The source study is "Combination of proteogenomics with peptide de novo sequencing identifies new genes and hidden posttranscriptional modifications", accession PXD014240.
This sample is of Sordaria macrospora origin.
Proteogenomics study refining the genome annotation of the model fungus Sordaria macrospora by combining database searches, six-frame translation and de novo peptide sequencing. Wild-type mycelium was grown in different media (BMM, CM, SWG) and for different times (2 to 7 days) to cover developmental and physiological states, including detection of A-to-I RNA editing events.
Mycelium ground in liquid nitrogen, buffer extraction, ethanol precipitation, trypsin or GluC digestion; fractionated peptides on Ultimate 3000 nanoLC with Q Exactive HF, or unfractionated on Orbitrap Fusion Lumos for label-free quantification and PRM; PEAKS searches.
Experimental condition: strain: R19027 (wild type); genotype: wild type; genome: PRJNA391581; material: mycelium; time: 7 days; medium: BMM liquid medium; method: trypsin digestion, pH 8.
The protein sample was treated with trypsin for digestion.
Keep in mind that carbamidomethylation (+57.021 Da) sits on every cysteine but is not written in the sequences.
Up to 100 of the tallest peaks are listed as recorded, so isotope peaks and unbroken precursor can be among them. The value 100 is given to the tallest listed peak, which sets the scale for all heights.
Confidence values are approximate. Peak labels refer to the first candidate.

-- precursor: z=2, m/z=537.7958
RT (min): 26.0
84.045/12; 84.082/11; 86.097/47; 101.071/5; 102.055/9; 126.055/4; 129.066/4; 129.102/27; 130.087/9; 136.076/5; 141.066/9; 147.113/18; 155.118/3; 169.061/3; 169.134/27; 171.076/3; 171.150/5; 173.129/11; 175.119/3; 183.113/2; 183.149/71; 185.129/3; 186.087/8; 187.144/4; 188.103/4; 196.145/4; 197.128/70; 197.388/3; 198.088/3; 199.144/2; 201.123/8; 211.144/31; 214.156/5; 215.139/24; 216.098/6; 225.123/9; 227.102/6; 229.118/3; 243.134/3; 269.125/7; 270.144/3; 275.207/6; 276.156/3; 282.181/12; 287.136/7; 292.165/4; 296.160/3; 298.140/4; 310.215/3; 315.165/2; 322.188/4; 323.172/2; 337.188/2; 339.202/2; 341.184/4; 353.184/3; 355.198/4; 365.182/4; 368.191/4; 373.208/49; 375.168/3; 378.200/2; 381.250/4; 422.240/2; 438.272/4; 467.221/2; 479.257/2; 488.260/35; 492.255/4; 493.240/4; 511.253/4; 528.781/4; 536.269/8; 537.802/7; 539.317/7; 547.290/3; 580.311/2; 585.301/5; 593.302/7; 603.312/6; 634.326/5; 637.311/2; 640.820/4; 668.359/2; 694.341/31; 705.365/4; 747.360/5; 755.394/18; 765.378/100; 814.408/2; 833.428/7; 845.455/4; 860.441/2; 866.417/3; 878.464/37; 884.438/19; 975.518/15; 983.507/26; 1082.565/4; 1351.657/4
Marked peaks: y1 +K = 147.113, y2 +E = 276.156, y3 +P = 373.208, y6 +GTY = 694.341, y7 +A = 765.378, y8 +I = 878.464, y9 +P = 975.518, y9++ = 488.260, b2 +VP = 197.128, b3 +I = 310.215, b4 +A = 381.250, b5 +G = 438.272, y1-H2O = 129.102, y1-NH3 = 130.087, y3-H2O = 355.198, y7-H2O = 747.360, y9-H2O++ = 479.257, a2 = 169.134, int AG-CO = 101.071, int AG = 129.066, int PI-CO = 183.149, int IA = 185.129, int PI = 211.144, int PE = 227.102, int PIA = 282.181, int PIAG = 339.202, int PIAGTY = 603.312, immonium E-H2O = 84.045, immonium K-NH3 = 84.082, immonium L/I = 86.097, immonium E = 102.055, immonium Y = 136.076
Sequences that fit:
#1 VPIAGTYPEK (99%)
Mods: none
Elemental formula: C50H79N11O15
Calculated monoisotopic mass: 1073.5757 Da
Error: +1.2 ppm
Share of listed intensity explained: 65%
Bonds covered: 8 of 9
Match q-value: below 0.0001
Source protein: Uncharacterized protein (SMACR_02424, A0A8S8ZNQ4)
Location: 263-272
Protein's organism: Sordaria macrospora
Another precursor seems to contribute: ELANTVVESETYKK/3 at m/z 537.61, with b2 = 243.134, y2 = 275.207, y4 = 539.317, y5 = 668.359, y6 = 755.394, y7 = 884.438, y8 = 983.507